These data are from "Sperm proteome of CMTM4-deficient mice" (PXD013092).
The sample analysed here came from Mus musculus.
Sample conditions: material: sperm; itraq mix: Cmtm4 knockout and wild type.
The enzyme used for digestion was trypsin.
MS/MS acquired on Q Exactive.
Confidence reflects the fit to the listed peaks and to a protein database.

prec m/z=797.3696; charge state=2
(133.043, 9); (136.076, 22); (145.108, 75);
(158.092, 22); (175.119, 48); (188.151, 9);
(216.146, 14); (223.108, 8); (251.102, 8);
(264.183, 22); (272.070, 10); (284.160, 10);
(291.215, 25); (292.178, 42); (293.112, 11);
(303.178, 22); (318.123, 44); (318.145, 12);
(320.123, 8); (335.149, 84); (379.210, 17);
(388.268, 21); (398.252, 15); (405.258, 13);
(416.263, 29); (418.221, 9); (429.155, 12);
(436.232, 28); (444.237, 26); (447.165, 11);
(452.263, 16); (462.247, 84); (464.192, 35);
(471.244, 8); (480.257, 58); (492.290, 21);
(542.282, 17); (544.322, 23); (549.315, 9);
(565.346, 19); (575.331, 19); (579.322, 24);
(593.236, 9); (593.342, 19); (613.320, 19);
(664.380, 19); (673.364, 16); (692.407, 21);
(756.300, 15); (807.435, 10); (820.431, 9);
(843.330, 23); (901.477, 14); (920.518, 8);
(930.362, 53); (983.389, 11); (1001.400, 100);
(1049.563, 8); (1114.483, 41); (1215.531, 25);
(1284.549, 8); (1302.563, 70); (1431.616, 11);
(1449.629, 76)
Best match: (itraq4)-FSTIASSYEEC(cam)R (confidence 99%)
Modifications: an iTRAQ 4-plex tag on the N-terminus and carbamidomethylation on C11 | Calculated monoisotopic mass: 1592.7263 Da | Mass error: -1.0 ppm | Bond coverage: 11 of 11 | Protein: Dipeptidyl peptidase 3 (Dpp3, Q99KK7) | Location: 499-510 | Taxon: Mus musculus
What each peak is: {"y_8": 1001.40, "b_3-H2O": 462.25, "y_2": 335.15, "tag ion": 145.11, "y_11": 1302.56, "b_3": 480.26, "y_7": 930.36, "y_1": 175.12, "y_2-NH3": 318.12, "b_1": 292.18, "y_9": 1114.48, "y_3": 464.19, "y_10": 1215.53, "y_6": 843.33, "immonium Y": 136.08, "a_1": 264.18, "y_1-NH3": 158.09, "b_4": 593.34, "b_5": 664.38, "a_4": 565.35, "b_4-H2O": 575.33, "b_2": 379.21, "a_3": 452.26, "y_5": 756.30, "int(YE)": 293.11, "y_3-NH3": 447.17, "y_8-H2O": 983.39, "b_7-H2O": 820.43, "y_4": 593.24, "immonium C(cam)": 133.04, "int(SY-CO)": 223.11, "y_11-H2O": 1284.55, "int(SY)": 251.10}